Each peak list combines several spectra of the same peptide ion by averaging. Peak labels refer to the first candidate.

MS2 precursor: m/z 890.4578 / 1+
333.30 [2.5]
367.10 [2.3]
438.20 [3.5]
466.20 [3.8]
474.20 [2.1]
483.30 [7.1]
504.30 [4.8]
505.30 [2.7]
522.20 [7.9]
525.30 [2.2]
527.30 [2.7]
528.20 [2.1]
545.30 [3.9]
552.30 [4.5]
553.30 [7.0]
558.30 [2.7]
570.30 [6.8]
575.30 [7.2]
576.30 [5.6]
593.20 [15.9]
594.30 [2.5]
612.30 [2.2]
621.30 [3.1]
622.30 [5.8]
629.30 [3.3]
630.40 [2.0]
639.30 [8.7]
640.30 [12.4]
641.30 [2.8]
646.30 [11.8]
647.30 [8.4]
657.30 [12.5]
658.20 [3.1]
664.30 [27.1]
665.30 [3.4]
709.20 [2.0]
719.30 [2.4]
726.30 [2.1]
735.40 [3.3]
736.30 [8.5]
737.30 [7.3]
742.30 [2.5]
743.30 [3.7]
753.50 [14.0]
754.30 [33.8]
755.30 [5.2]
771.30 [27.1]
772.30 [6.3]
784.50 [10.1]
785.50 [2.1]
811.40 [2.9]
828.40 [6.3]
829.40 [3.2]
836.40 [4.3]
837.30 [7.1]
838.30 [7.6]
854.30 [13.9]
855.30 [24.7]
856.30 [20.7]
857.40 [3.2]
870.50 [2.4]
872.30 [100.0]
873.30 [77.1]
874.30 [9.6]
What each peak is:
  593.20 y6
  664.30 y7
  657.30 b7
  771.30 b8
  646.30 y7-H2O
  639.30 b7-H2O
  753.50 b8-H2O
  754.30 b8-NH3
  872.30 precursor-H2O
  594.30 y6 isotope
  658.20 b7 isotope
  665.30 y7 isotope
  755.30 b8-NH3 isotope
  772.30 b8 isotope
Match: IIAANSSNT 99%
Modifications: none; Molecular formula: C36H63N11O15; Matched intensity: 44%; Cleavages seen: 4 of 8; Protein match: Outer membrane protein assembly factor BamD (bamD, P0AC02); Protein positions: 237-245

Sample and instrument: This one is from Escherichia coli. The peptide ions were fragmented by CID. Expect fragment mass errors of up to 0.5 m/z.